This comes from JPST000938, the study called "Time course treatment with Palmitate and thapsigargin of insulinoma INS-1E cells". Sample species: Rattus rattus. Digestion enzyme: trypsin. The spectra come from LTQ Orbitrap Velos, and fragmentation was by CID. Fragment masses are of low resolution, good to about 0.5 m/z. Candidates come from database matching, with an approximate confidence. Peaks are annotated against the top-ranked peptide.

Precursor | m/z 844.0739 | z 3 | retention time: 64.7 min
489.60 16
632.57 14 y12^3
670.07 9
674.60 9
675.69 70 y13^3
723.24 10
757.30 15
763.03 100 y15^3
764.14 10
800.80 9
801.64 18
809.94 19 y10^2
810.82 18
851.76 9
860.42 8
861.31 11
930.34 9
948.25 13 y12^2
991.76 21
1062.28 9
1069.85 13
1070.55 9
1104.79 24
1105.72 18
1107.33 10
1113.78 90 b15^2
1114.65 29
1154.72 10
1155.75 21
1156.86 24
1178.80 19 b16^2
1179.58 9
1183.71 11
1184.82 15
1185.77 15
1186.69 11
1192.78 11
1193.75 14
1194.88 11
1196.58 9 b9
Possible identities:
  [Acetyl]-SDFDEFERQLNENK[iTRAQ8plex]QER	0.99
Modified residues: acetylation on the N-terminus and an iTRAQ 8-plex tag on K14
Molecular formula: C100[13C]7H164N31[15N]O39
Error: -1.6 ppm
Share of listed intensity explained: 44%
Backbone bonds with an ion: 7 of 16
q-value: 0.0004
Neutral mass: 2529.200 Da
Residues the ladder does not order: S1-D2, F3-D4, F6-E7, R8-Q9, L10-Q15